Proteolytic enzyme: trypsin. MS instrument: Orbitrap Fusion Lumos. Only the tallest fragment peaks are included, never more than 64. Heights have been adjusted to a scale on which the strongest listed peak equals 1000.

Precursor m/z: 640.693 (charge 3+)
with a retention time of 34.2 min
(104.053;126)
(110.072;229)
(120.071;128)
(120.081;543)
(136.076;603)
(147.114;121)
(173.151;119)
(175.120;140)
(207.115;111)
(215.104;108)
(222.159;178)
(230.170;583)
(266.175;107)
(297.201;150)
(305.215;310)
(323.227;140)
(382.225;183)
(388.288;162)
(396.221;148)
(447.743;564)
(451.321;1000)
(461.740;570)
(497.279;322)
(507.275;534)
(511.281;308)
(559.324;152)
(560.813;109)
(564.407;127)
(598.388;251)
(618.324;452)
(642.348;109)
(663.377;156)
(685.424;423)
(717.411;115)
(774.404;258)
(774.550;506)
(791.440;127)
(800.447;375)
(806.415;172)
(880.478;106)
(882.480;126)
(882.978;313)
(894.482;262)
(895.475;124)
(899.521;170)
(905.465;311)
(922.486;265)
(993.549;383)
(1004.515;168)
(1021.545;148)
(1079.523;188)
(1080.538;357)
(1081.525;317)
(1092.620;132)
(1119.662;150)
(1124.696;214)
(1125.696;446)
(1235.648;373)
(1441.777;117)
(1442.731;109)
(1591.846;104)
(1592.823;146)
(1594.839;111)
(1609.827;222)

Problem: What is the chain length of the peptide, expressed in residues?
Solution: Residue count: 11.

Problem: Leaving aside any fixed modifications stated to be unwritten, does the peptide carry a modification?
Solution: Yes, this peptide carries a TMTpro tag on the N-terminus and a TMTpro tag on K11.

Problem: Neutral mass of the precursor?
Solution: First m/z − 1.00728, then × 3: 1919.057 Da.

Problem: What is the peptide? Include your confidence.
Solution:
  (tmtpro)-RDSQMVVDSFK(tmtpro) [0.99]

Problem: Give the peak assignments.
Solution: 104.053 (immonium M), 120.081 (immonium F), 215.104 (internal VD), 305.215 (cleaved tag), 396.221 (b4^2), 451.321 (y1), 461.740 (b5^2), 511.281 (b6^2), 559.324 (b2-NH3), 560.813 (b7^2), 598.388 (y2), 618.324 (b8^2), 663.377 (b3), 685.424 (y3), 774.404 (b4-NH3), 791.440 (b4), 800.447 (y4), 882.480 (y5-NH3), 894.482 (a5), 899.521 (y5), 905.465 (b5-NH3), 922.486 (b5), 993.549 (a6), 1004.515 (b6-NH3), 1021.545 (b6), 1235.648 (b8), 1442.731 (y10-NH3)

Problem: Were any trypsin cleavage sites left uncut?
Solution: 1, on the C-terminal side of R1.

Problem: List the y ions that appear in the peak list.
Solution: y1, y2, y3, y4 and y5.